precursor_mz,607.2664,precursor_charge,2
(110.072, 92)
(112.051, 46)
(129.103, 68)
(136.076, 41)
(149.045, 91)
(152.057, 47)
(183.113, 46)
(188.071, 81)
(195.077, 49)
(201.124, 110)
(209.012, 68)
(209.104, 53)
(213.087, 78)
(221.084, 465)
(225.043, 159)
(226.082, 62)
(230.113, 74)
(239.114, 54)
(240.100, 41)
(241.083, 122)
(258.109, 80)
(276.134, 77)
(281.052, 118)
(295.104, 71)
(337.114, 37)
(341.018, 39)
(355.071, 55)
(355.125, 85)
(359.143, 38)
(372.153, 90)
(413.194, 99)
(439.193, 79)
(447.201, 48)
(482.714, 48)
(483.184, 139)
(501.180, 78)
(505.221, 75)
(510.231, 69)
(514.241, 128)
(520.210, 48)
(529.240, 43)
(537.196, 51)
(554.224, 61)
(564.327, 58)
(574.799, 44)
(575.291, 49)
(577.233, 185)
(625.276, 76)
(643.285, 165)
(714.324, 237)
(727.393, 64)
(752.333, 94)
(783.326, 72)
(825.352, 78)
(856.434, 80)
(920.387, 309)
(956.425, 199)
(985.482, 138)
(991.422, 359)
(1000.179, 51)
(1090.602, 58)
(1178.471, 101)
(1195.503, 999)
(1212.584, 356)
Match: QENQAETHAW
Confidence: very strong
PTMs: none | Molecular formula: C51H72N16O19 | Theoretical neutral mass: 1212.5160 Da | Explained intensity: 38% | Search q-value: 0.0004 | Protein: C-X-C chemokine receptor type 5 (CXCR5, P32302) | Protein positions: 206-215 | Protein's organism: Homo sapiens | Neutral mass: 1212.518 Da
Matched peaks: y2 +AW = 276.134; y3 +H = 413.194; y4 +T = 514.241; y5 +E = 643.285; y6 +A = 714.324; y8 +NQ = 956.425; b2 +QE = 258.109; b3 +N = 372.153; b9²⁺ = 505.221; y5-H2O = 625.276; y7-NH3 = 825.352; b2-H2O = 240.100; b2-NH3 = 241.083; b3-NH3 = 355.125; b4-NH3 = 483.184; b5-NH3 = 554.224; b7-H2O = 783.326; b8-H2O = 920.387; b9-H2O = 991.422; a2 = 230.113; int. AETH = 439.193; H immonium = 110.072

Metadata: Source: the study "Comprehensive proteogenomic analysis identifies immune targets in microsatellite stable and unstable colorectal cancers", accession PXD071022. Species: Homo sapiens. Sample details: material: primary tumor tissue (colon); clinical group: colorectal adenocarcinoma; extract: HLA class I peptides (W6/32 immunoprecipitation). The peptides were analyzed without enzymatic digestion. Data acquired on Orbitrap Ascend.